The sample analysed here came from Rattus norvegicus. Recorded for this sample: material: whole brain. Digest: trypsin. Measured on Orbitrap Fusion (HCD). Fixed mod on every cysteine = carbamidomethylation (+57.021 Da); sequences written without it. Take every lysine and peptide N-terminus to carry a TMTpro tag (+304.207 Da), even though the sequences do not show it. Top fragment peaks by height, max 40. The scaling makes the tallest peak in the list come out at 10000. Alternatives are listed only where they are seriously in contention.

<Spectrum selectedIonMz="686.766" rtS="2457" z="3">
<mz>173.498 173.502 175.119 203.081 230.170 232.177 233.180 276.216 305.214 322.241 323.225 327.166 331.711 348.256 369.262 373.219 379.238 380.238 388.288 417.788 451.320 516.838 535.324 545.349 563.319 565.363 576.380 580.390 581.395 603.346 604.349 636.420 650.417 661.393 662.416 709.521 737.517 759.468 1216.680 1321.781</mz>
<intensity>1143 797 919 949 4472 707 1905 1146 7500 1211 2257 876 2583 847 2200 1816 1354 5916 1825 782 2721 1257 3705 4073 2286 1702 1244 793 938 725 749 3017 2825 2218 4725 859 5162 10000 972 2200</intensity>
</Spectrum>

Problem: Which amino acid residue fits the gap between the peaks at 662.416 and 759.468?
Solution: Taking the difference yields 97.052, in agreement with proline (P), residue mass 97.053.

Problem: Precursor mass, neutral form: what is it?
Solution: 2057.276 Da [(m/z − 1.00728) × 3].

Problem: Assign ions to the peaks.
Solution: 759.468 is y4; 305.214 is cleaved tag; 380.238 is y4 2+; 737.517 is b1; 662.416 is y3; 545.349 is b5 2+; 650.417 is b7 2+; 451.320 is y1; 331.711 is y3 2+; 563.319 is internal PPTGPL; 661.393 is y10 2+; 369.262 is b1 2+; 1321.781 is y10; 565.363 is y2; 516.838 is b4 2+; 709.521 is a1; 417.788 is b2 2+; 604.349 is y9-NH3 2+

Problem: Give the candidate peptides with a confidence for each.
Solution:
- KPPTGPLPPNK: near certain

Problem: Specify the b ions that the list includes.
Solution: b1, b2, b4, b5 and b7.

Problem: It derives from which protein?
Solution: Protein PRRC2A (Prrc2a, Q6MG48), residues 1199 to 1209 (other genes whose proteins hold it: 1).

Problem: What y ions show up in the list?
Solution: y1, y2, y3, y4 and y10.